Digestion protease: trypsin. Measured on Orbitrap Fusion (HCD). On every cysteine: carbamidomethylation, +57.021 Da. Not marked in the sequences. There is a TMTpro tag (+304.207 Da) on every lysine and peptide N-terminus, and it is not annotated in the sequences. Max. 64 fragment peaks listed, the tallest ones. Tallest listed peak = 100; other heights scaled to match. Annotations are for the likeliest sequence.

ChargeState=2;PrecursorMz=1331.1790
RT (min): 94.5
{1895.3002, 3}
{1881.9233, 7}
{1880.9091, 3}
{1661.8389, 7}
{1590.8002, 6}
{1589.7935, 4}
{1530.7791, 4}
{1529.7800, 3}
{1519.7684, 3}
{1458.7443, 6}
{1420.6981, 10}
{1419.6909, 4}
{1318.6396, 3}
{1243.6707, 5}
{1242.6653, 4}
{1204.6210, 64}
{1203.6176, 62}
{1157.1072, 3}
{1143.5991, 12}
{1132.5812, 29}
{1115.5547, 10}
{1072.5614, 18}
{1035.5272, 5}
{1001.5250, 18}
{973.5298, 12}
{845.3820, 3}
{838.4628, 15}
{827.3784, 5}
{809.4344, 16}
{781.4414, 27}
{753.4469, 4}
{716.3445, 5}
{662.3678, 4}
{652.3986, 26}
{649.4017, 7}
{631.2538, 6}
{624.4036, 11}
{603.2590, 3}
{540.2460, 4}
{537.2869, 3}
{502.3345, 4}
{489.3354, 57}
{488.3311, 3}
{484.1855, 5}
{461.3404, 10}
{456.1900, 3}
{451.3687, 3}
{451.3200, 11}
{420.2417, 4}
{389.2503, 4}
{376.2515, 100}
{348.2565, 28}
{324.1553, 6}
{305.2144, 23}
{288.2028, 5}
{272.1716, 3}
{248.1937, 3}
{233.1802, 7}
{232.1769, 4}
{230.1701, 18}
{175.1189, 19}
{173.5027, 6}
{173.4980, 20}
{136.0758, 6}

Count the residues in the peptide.
21 amino acid residues.

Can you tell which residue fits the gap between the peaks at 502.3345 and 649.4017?
Observed 147.0672, residue mass 147.0684, matched to phenylalanine (F).

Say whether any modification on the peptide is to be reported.
No, nothing to report.

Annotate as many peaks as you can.
b1+ = 376.2515 | y10+ 13C = 1204.6210 | y10+ = 1203.6176 | b2+ = 489.3354 | y9+ = 1132.5812 | a1+ = 348.2565 | b4+ = 781.4414 | b3+ = 652.3986 | tag ion = 305.2144 | y1+ = 175.1189 | b7+ = 1072.5614 | b6+ = 1001.5250 | y6+ = 809.4344 | b5+ = 838.4628 | a6+ = 973.5298 | b8+ = 1143.5991 | a3+ = 624.4036 | a2+ = 461.3404 | y9-NH3+ = 1115.5547 | y5+ = 649.4017 | y17+ 13C = 1881.9233 | internal PPE = 324.1553 | b11+ = 1458.7443 | internal PPECF = 631.2538 | y14+ 13C = 1590.8002 | imm Y = 136.0758 | b9+ 13C = 1243.6707 | internal PPEC = 484.1855 | y8+ = 1035.5272 | y2+ = 288.2028 | y4+ = 502.3345 | b9+ = 1242.6653 | y12+ = 1419.6909 | y3+ = 389.2503 | y14+ = 1589.7935 | b12+ 13C = 1530.7791 | a4+ = 753.4469 | y17+ = 1880.9091 | b12+ = 1529.7800 | y11+ = 1318.6396

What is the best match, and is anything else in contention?
ALYEGYAAVTDAPPECFLTLR
Conf.: very high, 99%

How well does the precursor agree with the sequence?
Calculation gives m/z 1331.1813, hence an error of -1.7 ppm.

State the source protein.
Dipeptidyl peptidase 3 (Dpp3, O55096), residues 639 to 659 (shared; other genes: 2).

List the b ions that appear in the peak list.
b1, b2, b3, b4, b5, b6, b7, b8, b9, b11 and b12.